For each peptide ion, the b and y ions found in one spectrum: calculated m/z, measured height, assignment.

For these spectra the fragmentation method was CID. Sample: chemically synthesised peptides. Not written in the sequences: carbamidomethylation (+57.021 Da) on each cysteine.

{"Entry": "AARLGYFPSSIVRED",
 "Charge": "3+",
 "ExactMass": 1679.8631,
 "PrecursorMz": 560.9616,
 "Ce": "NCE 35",
 "ions": [[263.0874, 2, "y2"], [299.1826, 2, "b3"], [316.1741, 3, "y5^2+"], [359.6901, 2, "y6^2+"], [390.2136, 20, "b7^2+"], [403.2061, 1, "y7^2+"], [412.2667, 1, "b4"], [419.1885, 16, "y3"], [438.7400, 21, "b8^2+"], [451.7325, 81, "y8^2+"], [469.2881, 8, "b5"], [482.2560, 14, "b9^2+"], [518.2569, 79, "y4"], [525.2667, 27, "y9^2+"], [582.3140, 38, "b11^2+"], [631.3409, 21, "y5"], [632.3515, 26, "b6"], [691.8512, 2, "y12^2+"], [709.8988, 21, "b13^2+"], [718.3730, 20, "y6"], [769.9017, 3, "y13^2+"], [774.4201, 13, "b14^2+"], [779.4199, 100, "b7"], [805.4050, 12, "y7"], [902.4578, 15, "y8"], [963.5047, 2, "b9"], [1050.5367, 2, "b10"]]}

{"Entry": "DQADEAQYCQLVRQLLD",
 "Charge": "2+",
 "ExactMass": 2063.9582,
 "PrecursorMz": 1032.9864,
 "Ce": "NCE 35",
 "ions": [[430.1569, 1, "b4"], [488.2715, 1, "y4"], [559.1995, 2, "b5"], [630.2366, 2, "b6"], [644.3726, 28, "y5"], [743.4410, 7, "y6"], [753.8903, 2, "y12^2+"], [758.2952, 3, "b7"], [789.3543, 7, "b13^2+"], [853.3835, 40, "b14^2+"], [856.5251, 4, "y7"], [875.9250, 1, "y14^2+"], [909.9256, 89, "b15^2+"], [911.4436, 24, "y15^2+"], [921.3585, 7, "b8"], [966.4677, 100, "b16^2+"], [975.4729, 4, "y16^2+"], [984.5837, 4, "y8"], [1081.3892, 2, "b9"], [1144.6143, 5, "y9"], [1209.4478, 3, "b10"], [1307.6776, 6, "y10"], [1322.5317, 5, "b11"], [1421.6002, 17, "b12"], [1435.7362, 3, "y11"], [1506.7733, 2, "y12"], [1577.7013, 6, "b13"]]}

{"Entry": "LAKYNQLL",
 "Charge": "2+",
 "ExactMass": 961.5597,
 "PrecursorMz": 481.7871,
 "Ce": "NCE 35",
 "ions": [[185.1284, 10, "b2"], [245.1860, 14, "y2"], [313.2234, 9, "b3"], [359.6978, 16, "b6^2+"], [373.2445, 3, "y3"], [416.2398, 100, "b7^2+"], [425.2451, 4, "y7^2+"], [476.2867, 4, "b4"], [590.3297, 7, "b5"], [650.3508, 8, "y5"], [718.3882, 38, "b6"], [778.4457, 30, "y6"], [831.4723, 28, "b7"], [849.4828, 7, "y7"]]}